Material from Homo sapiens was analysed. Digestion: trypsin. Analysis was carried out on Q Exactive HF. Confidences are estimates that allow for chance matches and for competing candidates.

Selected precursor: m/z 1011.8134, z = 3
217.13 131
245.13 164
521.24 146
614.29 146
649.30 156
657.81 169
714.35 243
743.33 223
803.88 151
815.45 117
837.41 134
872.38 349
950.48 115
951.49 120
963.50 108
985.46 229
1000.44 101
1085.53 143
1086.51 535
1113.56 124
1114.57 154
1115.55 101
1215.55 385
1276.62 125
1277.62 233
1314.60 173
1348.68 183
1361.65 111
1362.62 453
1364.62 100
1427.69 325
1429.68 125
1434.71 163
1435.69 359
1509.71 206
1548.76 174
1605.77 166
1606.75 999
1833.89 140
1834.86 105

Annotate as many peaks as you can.
| m/z | ion |
|---|---|
| 614.29 | y4 |
| 743.33 | y5 +E |
| 872.38 | y6 +Q(deam) |
| 985.46 | y7 +L |
| 1086.51 | y8 +T |
| 1215.55 | y9 +E |
| 1362.62 | y10 +F |
| 1509.71 | y11 +F |
| 1606.75 | y12 +P |
| 803.88 | y12^2 |
| 1833.89 | y14 +NL |
| 1435.69 | y23^2 |
| 521.24 | b4 |
| 649.30 | b5 +Q |
| 1000.44 | b8 +DVH |
| 1314.60 | b11 +SIN |
| 657.81 | b11^2 |
| 1427.69 | b12 +L |
| 714.35 | b12^2 |
| 217.13 | internal PF-28 |
| 245.13 | internal PF |

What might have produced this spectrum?
1) YDKNQDVHSINLPFFETLQ(deam)EYFER, probability 0.99

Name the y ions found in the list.
y4, y5, y6, y7, y8, y9, y10, y11, y12, y14 and y23.

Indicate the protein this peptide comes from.
Apolipoprotein B-100 (APOB, P04114), residues 2060 to 2083.

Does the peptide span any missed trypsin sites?
The count is 1, after K3.

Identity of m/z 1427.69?
m/z 1427.69: b12, the first 12 residues (YDKNQDVHSINL), charge 1+.